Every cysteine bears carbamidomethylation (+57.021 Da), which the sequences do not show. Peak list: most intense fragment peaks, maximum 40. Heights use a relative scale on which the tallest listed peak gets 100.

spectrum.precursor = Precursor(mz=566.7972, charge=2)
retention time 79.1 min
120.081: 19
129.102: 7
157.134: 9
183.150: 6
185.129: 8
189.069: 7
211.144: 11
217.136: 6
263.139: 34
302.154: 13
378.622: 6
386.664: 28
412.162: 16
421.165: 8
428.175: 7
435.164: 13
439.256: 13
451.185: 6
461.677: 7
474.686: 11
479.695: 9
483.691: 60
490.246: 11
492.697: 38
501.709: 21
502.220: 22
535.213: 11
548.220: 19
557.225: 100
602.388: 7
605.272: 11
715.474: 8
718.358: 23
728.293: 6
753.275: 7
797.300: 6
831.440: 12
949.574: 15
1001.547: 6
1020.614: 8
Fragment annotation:
  490.246 y(4)+
  605.272 y(5)+ +D
  718.358 y(6)+ +L
  831.440 y(7)+ +I
  1001.547 y(9)+ +GL
  189.069 b(2)+ +MG
  302.154 b(3)+ +L
Best match: MGLILDMSPR 0.90
Mods: none; Calculated mass: 1131.5780 Da; Precursor error: +1.6 ppm; Bonds covered: 6 of 9; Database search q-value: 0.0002; Measured neutral mass: 1131.580 Da; Order not shown by the fragments: M7-R10
Looks chimeric with: IASFLLTAVAK, 2+, precursor 567.35. Ions: b(2)+ 185.129, y(6)+ 602.388, y(7)+ 715.474, y(9)+ 949.574, y(10)+ 1020.614

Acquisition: The origin of the sample is Moorella thermoacetica ATCC 39073. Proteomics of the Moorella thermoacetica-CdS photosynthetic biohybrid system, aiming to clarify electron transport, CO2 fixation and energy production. Recorded for this sample: strain: ATCC 39073. The enzyme used for digestion was trypsin. Instrument used: Orbitrap Fusion Lumos. Fragmentation used: HCD.